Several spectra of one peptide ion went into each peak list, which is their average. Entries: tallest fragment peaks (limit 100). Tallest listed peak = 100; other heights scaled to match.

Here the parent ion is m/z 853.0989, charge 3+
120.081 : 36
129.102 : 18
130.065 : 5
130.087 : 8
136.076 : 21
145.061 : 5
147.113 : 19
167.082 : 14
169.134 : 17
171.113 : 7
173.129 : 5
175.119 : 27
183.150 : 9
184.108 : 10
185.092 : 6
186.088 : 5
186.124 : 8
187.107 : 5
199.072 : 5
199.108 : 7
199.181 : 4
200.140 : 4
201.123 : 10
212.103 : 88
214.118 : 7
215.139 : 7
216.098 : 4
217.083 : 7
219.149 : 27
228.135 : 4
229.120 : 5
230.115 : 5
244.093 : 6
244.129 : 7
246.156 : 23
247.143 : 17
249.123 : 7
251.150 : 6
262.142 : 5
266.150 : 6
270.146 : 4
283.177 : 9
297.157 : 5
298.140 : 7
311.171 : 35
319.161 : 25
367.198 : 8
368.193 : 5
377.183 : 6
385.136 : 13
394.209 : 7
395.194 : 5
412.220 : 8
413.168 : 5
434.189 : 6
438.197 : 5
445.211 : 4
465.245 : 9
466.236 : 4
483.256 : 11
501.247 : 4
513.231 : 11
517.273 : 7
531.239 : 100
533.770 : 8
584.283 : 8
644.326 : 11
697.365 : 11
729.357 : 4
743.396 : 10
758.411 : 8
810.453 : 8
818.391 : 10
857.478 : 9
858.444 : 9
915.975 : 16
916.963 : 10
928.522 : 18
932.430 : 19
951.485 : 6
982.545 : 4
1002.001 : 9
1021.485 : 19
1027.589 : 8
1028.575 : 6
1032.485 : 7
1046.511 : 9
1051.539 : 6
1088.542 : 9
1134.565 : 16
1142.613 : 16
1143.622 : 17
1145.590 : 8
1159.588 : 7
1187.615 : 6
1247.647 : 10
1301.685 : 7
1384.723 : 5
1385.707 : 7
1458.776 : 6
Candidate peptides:
  SGVPN[Deamidated]VTAPVYSHLIYDVIPDGDK: 99%
Calculated monoisotopic mass: 2556.2748 Da | Share of listed intensity explained: 34% | Cleavages seen: 17 of 23 | Protein match: Pantothenate kinase (coaA, P0A6I3) | Location: 165-188 | Order not fixed by the main ion series: S1-G2, P4-N5, P9-S12, Y16-D17
Ions assigned: 129.102 y1-H2O | 130.087 y1-NH3 | 136.076 immonium Y | 145.061 b2 | 147.113 y1 | 244.129 b3 | 262.142 y2 | 270.146 int TAP | 319.161 y3 | 385.136 int PDGD | 434.189 y4 | 438.197 b5-H2O | 501.247 int YSHL | 513.231 y5-H2O | 531.239 y5 | 584.283 int PVYSH | 644.326 y6 | 697.365 int PVYSHL | 743.396 y7 | 915.975 y16++ | 951.485 y17++ | 1002.001 y18++ | 1021.485 y9 | 1051.539 y19++ | 1134.565 y10 | 1247.647 y11 | 1384.723 y12 | 1385.707 y12 isotope

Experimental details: Sample from Escherichia coli. MS2 fragmentation method: HCD.